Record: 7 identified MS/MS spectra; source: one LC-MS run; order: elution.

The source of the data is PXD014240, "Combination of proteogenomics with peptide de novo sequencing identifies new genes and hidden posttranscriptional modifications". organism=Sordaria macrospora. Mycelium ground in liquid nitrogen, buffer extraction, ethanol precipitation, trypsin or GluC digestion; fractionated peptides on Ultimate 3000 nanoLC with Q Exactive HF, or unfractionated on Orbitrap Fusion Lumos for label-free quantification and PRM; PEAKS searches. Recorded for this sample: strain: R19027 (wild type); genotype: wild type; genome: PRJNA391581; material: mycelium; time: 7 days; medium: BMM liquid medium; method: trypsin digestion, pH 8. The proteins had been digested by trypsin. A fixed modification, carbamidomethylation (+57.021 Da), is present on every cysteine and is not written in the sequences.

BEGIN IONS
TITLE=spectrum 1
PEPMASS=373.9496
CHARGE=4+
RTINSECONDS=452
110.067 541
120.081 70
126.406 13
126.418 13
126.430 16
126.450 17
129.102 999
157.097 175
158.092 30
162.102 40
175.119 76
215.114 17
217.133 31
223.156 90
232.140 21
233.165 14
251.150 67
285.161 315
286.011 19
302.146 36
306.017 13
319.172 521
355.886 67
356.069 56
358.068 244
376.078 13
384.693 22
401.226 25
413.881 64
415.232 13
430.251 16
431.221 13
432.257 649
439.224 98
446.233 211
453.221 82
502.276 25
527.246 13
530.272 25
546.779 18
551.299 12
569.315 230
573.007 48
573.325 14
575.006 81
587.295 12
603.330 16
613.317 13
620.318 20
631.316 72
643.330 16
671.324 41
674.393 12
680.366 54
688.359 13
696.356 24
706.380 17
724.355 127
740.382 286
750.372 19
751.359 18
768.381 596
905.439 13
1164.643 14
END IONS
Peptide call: GVPFRETHHISGR (99%)
What each peak is: y1 at 175.12, y2 at 232.14, y3 at 319.17, y4 at 432.26, y5 at 569.32, y5++ at 285.16, y6 at 706.38, y9++ at 546.78, y10++ at 620.32, y10+++ at 413.88, y11+++ at 446.23, b2 at 157.10, b11++ at 631.32, y1-NH3 at 158.09, y2-NH3 at 215.11, y3-NH3 at 302.15, y4-NH3 at 415.23, y5-H2O at 551.30, y6-H2O at 688.36, a2 at 129.10, internal-HI-CO at 223.16, internal-HI at 251.15, internal-PFR at 401.23, internal-PFRE at 530.27, internal-PFRETH at 768.38, imm F at 120.08

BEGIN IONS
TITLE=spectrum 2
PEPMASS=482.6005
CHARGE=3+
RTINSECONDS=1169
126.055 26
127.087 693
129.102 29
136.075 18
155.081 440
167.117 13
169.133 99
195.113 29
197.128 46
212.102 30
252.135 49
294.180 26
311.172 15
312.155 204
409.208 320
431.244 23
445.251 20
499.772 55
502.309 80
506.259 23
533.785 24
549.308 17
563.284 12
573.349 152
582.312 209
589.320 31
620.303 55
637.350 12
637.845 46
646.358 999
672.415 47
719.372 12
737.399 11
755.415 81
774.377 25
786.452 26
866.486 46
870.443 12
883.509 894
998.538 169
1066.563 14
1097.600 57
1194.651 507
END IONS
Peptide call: GPPPVDPNVAAQRK (99%)
What each peak is: y4 at 502.31, y5 at 573.35, y6 at 672.42, y7 at 786.45, y8 at 883.51, y9 at 998.54, y9++ at 499.77, y10 at 1097.60, y10++ at 549.31, y11 at 1194.65, y12++ at 646.36, y12+++ at 431.24, b2 at 155.08, b3 at 252.14, b6 at 563.28, b8 at 774.38, y1-H2O at 129.10, y8-NH3 at 866.49, y11-NH3++ at 589.32, y12-H2O++ at 637.35, y12-NH3++ at 637.85, a2 at 127.09, internal-PP-CO at 167.12, internal-PV-CO at 169.13, internal-PP at 195.11, internal-PV at 197.13, internal-PN at 212.10, internal-PPV at 294.18, internal-PNV at 311.17, internal-PVD at 312.16, internal-PPVD at 409.21, internal-PPPVD at 506.26, internal-PPVDPN at 620.30

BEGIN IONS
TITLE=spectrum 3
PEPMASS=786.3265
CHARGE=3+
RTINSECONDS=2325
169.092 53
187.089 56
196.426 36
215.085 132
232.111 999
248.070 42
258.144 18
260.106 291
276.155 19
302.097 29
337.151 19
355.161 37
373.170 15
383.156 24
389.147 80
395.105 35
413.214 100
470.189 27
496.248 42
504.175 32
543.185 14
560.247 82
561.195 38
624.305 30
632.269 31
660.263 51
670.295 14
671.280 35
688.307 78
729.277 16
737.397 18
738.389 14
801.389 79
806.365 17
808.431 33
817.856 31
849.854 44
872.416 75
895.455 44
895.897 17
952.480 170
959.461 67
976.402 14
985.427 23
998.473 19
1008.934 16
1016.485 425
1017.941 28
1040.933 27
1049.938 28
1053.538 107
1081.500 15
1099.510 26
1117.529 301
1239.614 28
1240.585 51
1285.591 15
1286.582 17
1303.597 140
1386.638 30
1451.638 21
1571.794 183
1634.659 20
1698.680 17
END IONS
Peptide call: CVEDGVSCM(+15.99)WTGSALQM(+15.99)HEK (99%)
What each peak is: y2 at 276.16, y3 at 413.21, y4 at 560.25, y5 at 688.31, y6 at 801.39, y7 at 872.42, y8 at 959.46, y9 at 1016.49, y10 at 1117.53, y11 at 1303.60, b2 at 260.11, b3 at 389.15, b4 at 504.18, b5 at 561.20, b6 at 660.26, y2-H2O at 258.14, y4-CH4SO at 496.25, y5-CH4SO at 624.31, y5-H2O at 670.30, y5-NH3 at 671.28, y6-CH4SO at 737.40, y7-CH4SO at 808.43, y8-CH4SO at 895.46, y9-CH4SO at 952.48, y9-H2O at 998.47, y10-H2O at 1099.51, y11-CH4SO at 1239.61, y11-H2O at 1285.59, y11-NH3 at 1286.58, y12-CH4SO at 1386.64, y17-NH3++ at 976.40, y18-NH3++ at 1040.93, b5-H2O at 543.19, b7-H2O at 729.28, a2 at 232.11, a6 at 632.27, internal-SC at 248.07, internal-EDG at 302.10, internal-SCM(+15.99) at 395.11

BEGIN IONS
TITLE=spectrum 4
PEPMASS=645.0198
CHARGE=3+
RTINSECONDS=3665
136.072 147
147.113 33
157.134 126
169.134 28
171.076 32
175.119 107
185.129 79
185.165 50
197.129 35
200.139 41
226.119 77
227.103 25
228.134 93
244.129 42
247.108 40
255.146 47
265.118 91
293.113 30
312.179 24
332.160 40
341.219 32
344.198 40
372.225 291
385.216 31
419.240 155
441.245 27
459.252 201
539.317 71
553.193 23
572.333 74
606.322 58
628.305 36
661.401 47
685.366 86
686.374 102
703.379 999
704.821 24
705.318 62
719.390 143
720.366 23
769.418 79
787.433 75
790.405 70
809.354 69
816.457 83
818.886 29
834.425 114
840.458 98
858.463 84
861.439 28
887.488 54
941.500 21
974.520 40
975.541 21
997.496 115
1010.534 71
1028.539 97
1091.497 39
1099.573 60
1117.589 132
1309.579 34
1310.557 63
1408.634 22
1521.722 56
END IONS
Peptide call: KDVPVFTATSAIPFSPQK (99%)
What each peak is: y1 at 147.11, y3 at 372.23, y4 at 459.25, y5 at 606.32, y6 at 703.38, y7 at 816.46, y8 at 887.49, y9 at 974.52, b2 at 244.13, b5 at 539.32, b6 at 686.37, b7 at 787.43, b8 at 858.46, b11 at 1117.59, y4-H2O at 441.25, y6-H2O at 685.37, b2-H2O at 226.12, b2-NH3 at 227.10, b7-H2O at 769.42, b7-H2O++ at 385.22, b8-H2O at 840.46, b9-H2O at 941.50, b10-H2O at 1028.54, b11-H2O at 1099.57, internal-AI-CO at 157.13, internal-VP-CO at 169.13, internal-AI at 185.13, internal-VP at 197.13, internal-PFS at 332.16, internal-PVF at 344.20

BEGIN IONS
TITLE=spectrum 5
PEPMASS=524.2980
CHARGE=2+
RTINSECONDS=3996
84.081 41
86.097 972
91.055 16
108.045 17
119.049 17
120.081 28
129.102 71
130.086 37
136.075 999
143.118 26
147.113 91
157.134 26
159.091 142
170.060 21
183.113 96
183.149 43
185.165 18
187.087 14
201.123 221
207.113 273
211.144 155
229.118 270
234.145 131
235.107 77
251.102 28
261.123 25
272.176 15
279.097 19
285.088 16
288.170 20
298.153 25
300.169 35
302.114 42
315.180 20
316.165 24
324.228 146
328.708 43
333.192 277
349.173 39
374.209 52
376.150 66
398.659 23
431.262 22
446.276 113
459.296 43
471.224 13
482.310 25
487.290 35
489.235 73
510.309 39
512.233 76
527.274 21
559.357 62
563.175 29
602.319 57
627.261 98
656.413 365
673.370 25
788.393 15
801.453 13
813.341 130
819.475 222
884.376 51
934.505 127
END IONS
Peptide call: IDYPLIWK (99%)
What each peak is: y1 at 147.11, y2 at 333.19, y3 at 446.28, y4 at 559.36, y5 at 656.41, y5++ at 328.71, y6 at 819.48, y7 at 934.51, b2 at 229.12, b4 at 489.24, b5 at 602.32, y1-H2O at 129.10, y1-NH3 at 130.09, y2-H2O at 315.18, y2-NH3 at 316.17, b4-H2O at 471.22, a2 at 201.12, internal-PL-CO at 183.15, internal-PL at 211.14, internal-DY-CO at 251.10, internal-YP at 261.12, internal-IW-CO at 272.18, internal-DY at 279.10, internal-IW at 300.17, internal-PLI at 324.23, internal-YPL at 374.21, internal-DYP at 376.15, internal-YPLI at 487.29, internal-PLIW at 510.31, imm K-NH3 at 84.08, imm L/I at 86.10, imm Y at 136.08, imm W at 159.09

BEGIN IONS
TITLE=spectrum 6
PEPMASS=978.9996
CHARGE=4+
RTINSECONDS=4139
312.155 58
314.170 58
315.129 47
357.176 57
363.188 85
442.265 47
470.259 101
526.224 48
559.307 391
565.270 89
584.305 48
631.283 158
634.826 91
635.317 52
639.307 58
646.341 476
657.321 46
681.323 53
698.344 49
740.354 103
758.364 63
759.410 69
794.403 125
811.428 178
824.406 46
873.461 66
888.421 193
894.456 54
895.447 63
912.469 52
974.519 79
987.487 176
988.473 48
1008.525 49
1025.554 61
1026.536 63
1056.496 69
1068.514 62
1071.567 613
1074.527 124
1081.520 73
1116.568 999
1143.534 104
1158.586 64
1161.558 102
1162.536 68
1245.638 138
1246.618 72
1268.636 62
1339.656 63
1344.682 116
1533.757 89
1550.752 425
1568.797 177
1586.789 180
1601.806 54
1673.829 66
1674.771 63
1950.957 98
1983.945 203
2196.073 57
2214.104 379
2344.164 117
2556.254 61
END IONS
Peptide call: LEAGVNNLTLNEAQTLPPSPHDTGVVSSPTNISPVDTK (99%)
What each peak is: y3 at 363.19, y5 at 559.31, y6 at 646.34, y7 at 759.41, y8 at 873.46, y9 at 974.52, y10 at 1071.57, y11 at 1158.59, y12 at 1245.64, y13 at 1344.68, y19 at 1950.96, y22++ at 1116.57, b3 at 314.17, b5 at 470.26, b6 at 584.31, b7 at 698.34, b8 at 811.43, b9 at 912.47, b10 at 1025.55, b12 at 1268.64, b15 at 1568.80, y22-H2O at 2214.10, y25-H2O at 2556.25, b7-NH3 at 681.32, b8-NH3 at 794.40, b9-H2O at 894.46, b9-NH3 at 895.45, b10-NH3 at 1008.53, b15-H2O at 1550.75, a5 at 442.27, internal-PVD at 312.16, internal-NEA at 315.13, internal-LNE at 357.18, internal-PPSPHD at 631.28

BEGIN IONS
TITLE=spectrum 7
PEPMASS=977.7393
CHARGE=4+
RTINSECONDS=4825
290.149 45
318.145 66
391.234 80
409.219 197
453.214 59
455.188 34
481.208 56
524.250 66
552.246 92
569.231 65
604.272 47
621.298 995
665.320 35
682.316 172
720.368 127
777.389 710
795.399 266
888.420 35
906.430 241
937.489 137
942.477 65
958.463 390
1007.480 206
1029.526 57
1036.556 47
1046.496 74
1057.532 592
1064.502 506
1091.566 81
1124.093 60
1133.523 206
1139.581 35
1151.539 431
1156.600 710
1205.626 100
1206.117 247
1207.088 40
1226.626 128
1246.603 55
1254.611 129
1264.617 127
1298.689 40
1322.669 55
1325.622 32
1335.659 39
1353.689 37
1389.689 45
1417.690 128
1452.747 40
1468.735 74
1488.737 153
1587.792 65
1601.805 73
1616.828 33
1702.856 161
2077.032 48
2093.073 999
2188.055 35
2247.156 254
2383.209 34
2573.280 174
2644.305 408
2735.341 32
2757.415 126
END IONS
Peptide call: DTTHNLLYVVPTNPHPPPVPGYYALSGTEGVPDAYR (99%)
What each peak is: y3 at 409.22, y4 at 524.25, y5 at 621.30, y6 at 720.37, y7 at 777.39, y8 at 906.43, y9 at 1007.48, y10 at 1064.50, y11 at 1151.54, y12 at 1264.62, y13 at 1335.66, b4 at 455.19, b5 at 569.23, b6 at 682.32, b7 at 795.40, b8 at 958.46, b9 at 1057.53, b10 at 1156.60, b13 at 1468.74, b15 at 1702.86, b19 at 2093.07, b21 at 2247.16, b23 at 2573.28, b24 at 2644.31, b24++ at 1322.67, b25 at 2757.42, y5-NH3 at 604.27, y8-H2O at 888.42, y10-H2O at 1046.50, y11-H2O at 1133.52, y12-H2O at 1246.60, y21-H2O at 2188.06, y27-NH3++ at 1417.69, b10-NH3 at 1139.58, internal-PGY at 318.15, internal-PPPV at 391.23, internal-PGYY at 481.21, internal-PGYYA at 552.25